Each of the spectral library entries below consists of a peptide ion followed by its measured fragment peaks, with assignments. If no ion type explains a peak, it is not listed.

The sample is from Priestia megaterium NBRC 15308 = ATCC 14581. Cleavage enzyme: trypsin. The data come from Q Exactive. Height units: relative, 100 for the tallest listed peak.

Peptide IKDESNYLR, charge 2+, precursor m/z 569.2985
84.081 100 imm. K-17
86.097 45 imm. L/I
87.056 8 imm. N
88.040 14 imm. D
136.075 10 imm. Y
158.092 80 y1-17
175.119 34 y1
652.341 16 y5
781.383 21 y6
896.408 41 y7
1024.500 12 y8
Assignment confidence: near certain, 99%

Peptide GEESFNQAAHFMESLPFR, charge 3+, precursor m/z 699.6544
159.076 62 a2
175.119 31 y1
187.071 64 b2
209.103 16 int(AH)
217.133 10 int(PF-28)
243.109 20 int(NQ)
245.128 9 int(PF)
257.138 8 int(HF-28)
262.121 13 int(FN)
280.141 8 int(AAH)
285.134 17 int(HF)
314.145 14 int(NQA)
356.171 7 int(AHF)
402.213 37 y3-17
419.240 61 y3
532.324 13 y4
619.357 65 y5
730.391 8 y6-18
748.399 36 y6
879.438 67 y7
1026.507 100 y8
1163.566 90 y9
1234.604 41 y10
1305.644 30 y11
1416.679 20 y12-17
1547.736 6 y13
Assignment confidence: near certain, 99%

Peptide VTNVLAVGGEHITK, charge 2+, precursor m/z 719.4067
110.072 15 imm. H
129.102 24 y1-18
130.086 11 y1-17
147.113 14 y1
173.128 12 a2
183.113 23 b2-18
185.165 9 int(VL-28)
186.124 48 int(NV-28)
201.123 17 b2
213.159 12 int(VL)
214.118 30 int(NV)
216.098 37 int(TN)
251.150 23 int(HI)
297.156 65 b3-18
315.166 100 b3
327.201 16 int(NVL)
381.150 19 int(GGEH)
386.242 32 a4
414.234 17 b4
498.300 42 y4
741.386 63 y7
840.463 23 y8
911.490 56 y9
1024.580 22 y10
Assignment confidence: near certain, 99%